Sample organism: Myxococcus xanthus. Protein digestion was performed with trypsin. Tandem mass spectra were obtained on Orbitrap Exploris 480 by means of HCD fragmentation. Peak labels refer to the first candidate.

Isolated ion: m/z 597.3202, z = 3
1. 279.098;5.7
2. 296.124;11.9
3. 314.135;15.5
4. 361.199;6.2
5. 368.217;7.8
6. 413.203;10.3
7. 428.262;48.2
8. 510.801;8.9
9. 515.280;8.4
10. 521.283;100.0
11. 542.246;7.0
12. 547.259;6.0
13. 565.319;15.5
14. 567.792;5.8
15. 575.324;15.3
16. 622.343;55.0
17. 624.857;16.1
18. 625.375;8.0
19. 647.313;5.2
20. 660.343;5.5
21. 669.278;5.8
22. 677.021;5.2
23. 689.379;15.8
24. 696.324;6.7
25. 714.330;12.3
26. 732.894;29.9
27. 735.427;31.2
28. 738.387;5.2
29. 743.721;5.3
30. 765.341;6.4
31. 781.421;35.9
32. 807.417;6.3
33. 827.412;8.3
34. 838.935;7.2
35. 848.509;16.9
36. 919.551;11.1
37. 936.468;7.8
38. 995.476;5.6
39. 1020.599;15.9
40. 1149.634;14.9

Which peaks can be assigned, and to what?
296.124,PSE-18 internal
314.135,PSE internal
368.217,y7(2+)
413.203,b4
428.262,y4
510.801,y10(2+)
521.283,y15(3+)
542.246,b5
565.319,y5
575.324,y11(2+)
622.343,y6
624.857,y12(2+)
689.379,y13(2+)
732.894,y14(2+)
735.427,y7
781.421,y15(2+)
838.935,y16(2+)
848.509,y8
919.551,y9
1020.599,y10
1149.634,y11

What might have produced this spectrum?
IDPSEVETALLGHPGVR
ID confidence: 0.99